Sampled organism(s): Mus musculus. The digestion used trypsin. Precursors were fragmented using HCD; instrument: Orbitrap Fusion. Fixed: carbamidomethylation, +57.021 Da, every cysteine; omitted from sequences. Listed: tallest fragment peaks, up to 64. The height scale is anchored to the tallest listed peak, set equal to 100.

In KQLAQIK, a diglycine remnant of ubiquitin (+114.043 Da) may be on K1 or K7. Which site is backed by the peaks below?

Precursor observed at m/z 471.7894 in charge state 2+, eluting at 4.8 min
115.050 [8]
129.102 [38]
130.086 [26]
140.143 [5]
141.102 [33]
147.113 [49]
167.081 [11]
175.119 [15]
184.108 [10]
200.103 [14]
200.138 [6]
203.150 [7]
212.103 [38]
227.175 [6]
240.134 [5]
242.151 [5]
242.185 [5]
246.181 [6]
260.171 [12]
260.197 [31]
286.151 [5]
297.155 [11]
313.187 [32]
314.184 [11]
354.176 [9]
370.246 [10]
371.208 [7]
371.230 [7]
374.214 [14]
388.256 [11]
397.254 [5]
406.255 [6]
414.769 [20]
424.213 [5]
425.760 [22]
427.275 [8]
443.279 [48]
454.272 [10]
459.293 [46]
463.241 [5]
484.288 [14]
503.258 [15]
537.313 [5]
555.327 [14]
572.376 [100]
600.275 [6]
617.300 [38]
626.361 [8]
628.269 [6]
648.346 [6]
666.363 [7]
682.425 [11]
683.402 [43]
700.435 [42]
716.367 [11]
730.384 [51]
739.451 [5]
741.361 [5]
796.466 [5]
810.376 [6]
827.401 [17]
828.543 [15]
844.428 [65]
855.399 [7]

K1 fits y1 at 147.113, y4 at 459.293 and y5 at 572.376; the alternative, K7, fails to. K1 is the site: K[GG]QLAQIK.

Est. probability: 99%
Marked peaks:
y5: 572.376
y1: 147.113
y4: 459.293
y6-NH3: 683.402
y6: 700.435
y1-H2O: 129.102
QLA internal: 313.187
y2: 260.197
y1-NH3: 130.086
b4: 555.327
b3: 484.288
y3: 388.256
y3-H2O: 370.246
b2-NH3: 354.176
y3-NH3: 371.230
b2: 371.208
b5-NH3: 666.363
b4-H2O: 537.313
b6: 796.466
y2-H2O: 242.185